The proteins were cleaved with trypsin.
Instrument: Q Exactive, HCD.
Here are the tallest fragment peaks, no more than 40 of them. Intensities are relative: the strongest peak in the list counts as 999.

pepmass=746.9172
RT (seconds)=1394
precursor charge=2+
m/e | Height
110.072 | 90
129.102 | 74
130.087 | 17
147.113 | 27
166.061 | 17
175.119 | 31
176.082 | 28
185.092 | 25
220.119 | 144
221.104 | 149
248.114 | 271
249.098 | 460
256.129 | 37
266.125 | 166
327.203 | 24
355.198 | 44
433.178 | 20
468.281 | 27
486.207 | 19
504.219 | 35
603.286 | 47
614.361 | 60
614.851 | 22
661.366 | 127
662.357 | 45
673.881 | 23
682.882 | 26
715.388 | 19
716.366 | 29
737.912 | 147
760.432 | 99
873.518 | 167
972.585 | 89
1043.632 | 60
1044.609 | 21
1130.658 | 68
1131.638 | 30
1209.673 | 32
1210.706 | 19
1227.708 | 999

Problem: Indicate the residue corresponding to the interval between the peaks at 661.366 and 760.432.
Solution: They sit 99.066 apart, and that matches valine (V) (residue mass 99.068).

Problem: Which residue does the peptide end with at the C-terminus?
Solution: R, arginine.

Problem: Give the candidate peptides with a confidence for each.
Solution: QHPSAVLVGATTVGR - high

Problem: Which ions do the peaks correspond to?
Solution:
1227.708  y13
249.098  b2-NH3
248.114  b2-H2O
873.518  y9
266.125  b2
737.912  parent-H2O 2+
661.366  y7
760.432  y8
110.072  H immonium
972.585  y10
1130.658  y12
1043.632  y11
614.361  y13 2+
603.286  b6-NH3
355.198  int PSAV
256.129  int PSA
504.219  b5-NH3
175.119  y1
468.281  int PSAVL
682.882  y14 2+
185.092  int PS
673.881  y14-H2O 2+
715.388  b7-H2O

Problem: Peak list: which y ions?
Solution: y1, y7, y8, y9, y10, y11, y12, y13 and y14.

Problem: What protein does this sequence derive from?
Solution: Electron transfer flavoprotein FAD-binding domain protein (etfA, B0MCR0, Anaerostipes caccae), residues 157 to 171.